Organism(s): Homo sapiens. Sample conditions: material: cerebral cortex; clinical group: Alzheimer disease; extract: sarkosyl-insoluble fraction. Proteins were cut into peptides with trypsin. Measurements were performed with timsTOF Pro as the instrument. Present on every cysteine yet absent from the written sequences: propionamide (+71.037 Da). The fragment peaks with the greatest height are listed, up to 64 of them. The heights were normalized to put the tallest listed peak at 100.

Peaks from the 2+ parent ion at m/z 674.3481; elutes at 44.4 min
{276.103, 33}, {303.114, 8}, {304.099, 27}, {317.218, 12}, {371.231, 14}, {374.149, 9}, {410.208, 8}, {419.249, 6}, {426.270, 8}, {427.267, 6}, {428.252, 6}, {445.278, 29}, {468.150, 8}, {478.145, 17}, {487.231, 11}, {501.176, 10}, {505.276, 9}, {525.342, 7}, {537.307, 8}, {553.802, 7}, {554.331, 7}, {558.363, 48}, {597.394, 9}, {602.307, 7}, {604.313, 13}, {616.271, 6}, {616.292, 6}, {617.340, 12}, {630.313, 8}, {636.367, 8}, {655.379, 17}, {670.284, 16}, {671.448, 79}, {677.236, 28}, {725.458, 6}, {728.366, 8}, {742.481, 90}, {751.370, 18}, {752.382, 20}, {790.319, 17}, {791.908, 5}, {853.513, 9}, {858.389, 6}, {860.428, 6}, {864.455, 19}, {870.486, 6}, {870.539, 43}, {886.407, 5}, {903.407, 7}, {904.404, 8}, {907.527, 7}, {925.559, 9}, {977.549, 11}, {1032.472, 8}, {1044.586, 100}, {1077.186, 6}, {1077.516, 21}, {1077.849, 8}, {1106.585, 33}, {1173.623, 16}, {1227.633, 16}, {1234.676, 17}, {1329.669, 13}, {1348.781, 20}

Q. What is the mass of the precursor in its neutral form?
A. Using (m/z − 1.00728) × 2, the mass is 1346.682 Da.

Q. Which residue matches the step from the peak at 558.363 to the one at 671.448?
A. The match is leucine or isoleucine (L/I): gap 113.085, residue mass 113.084.

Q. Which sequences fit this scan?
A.
- CECQALLQVAK (99%)

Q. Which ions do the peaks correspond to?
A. 317.218: y3, 445.278: y4, 558.363: y5, 671.448: y6, 742.481: y7, 870.539: y8, 1044.586: y9, 1173.623: y10, 304.099: b2, 478.145: b3, 677.236: b5, 790.319: b6, 903.407: b7, 428.252: y4-NH3, 725.458: y7-NH3, 853.513: y8-NH3, 427.267: y8-NH3 2+, 276.103: a2, 303.114: internal-CQ, 374.149: internal-CQA, 426.270: internal-QALL, 487.231: internal-CQAL, 904.404: b7 isotope

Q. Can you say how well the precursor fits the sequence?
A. +9.6 ppm, based on a calculated m/z of 674.3416.

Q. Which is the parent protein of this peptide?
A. cGMP-dependent 3',5'-cyclic phosphodiesterase (PDE2A, O00408), residues 391 to 401.